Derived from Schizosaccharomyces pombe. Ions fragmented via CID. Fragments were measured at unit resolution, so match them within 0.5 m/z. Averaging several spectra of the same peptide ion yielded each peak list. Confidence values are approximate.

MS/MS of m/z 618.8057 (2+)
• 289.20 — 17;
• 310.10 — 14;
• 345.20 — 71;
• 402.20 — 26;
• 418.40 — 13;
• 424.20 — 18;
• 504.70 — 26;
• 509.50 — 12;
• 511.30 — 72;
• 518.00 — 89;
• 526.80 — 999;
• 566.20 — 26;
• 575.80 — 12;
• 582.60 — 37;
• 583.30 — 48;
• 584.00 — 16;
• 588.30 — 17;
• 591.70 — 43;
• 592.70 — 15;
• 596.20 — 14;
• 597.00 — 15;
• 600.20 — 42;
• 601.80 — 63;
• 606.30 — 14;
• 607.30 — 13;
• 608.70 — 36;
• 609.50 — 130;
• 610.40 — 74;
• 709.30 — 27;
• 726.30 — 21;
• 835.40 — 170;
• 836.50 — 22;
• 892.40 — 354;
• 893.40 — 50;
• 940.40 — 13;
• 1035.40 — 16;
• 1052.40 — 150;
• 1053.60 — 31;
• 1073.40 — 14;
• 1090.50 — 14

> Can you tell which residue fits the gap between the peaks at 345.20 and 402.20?
The match is glycine (G): gap 57.00, residue mass 57.02.

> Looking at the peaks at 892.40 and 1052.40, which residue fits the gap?
Measured gap 160.00 versus residue mass 160.03: a match to cysteine (C) with carbamidomethylation.

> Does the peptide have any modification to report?
Yes. Modification list: carbamidomethylation on C3.

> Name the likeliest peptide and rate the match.
1. AIC[Carbamidomethyl]GPLNSNYK (confidence 0.99)

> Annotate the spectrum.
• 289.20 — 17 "n/a";
• 310.10 — 14 "n/a";
• 345.20 — 71 "b3";
• 402.20 — 26 "b4";
• 418.40 — 13 "n/a";
• 424.20 — 18 "y3";
• 504.70 — 26 "n/a";
• 509.50 — 12 "n/a";
• 511.30 — 72 "y4";
• 518.00 — 89 "y9-H2O++";
• 526.80 — 999 "y9++";
• 566.20 — 26 "n/a";
• 575.80 — 12 "n/a";
• 582.60 — 37 "n/a";
• 583.30 — 48 "y10++";
• 584.00 — 16 "n/a";
• 588.30 — 17 "n/a";
• 591.70 — 43 "n/a";
• 592.70 — 15 "n/a";
• 596.20 — 14 "n/a";
• 597.00 — 15 "n/a";
• 600.20 — 42 "n/a";
• 601.80 — 63 "n/a";
• 606.30 — 14 "n/a";
• 607.30 — 13 "n/a";
• 608.70 — 36 "n/a";
• 609.50 — 130 "prec-H2O++";
• 610.40 — 74 "n/a";
• 709.30 — 27 "b7-NH3";
• 726.30 — 21 "b7";
• 835.40 — 170 "y7";
• 836.50 — 22 "y7 isotope";
• 892.40 — 354 "y8";
• 893.40 — 50 "y8 isotope";
• 940.40 — 13 "n/a";
• 1035.40 — 16 "n/a";
• 1052.40 — 150 "y9";
• 1053.60 — 31 "y9 isotope";
• 1073.40 — 14 "n/a";
• 1090.50 — 14 "b10"

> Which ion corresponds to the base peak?
Ion: y9++. m/z: 526.80. Corresponds to the last 9 residues (CGPLNSNYK), charge 2+.

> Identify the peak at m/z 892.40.
m/z 892.40 is labelled y8, which refers to the last 8 residues (GPLNSNYK), charge 1+.

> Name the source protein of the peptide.
Oxalate--CoA ligase (pcs60, O74976), residues 77 to 87.

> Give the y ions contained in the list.
y3, y4, y7, y8, y9 and y10.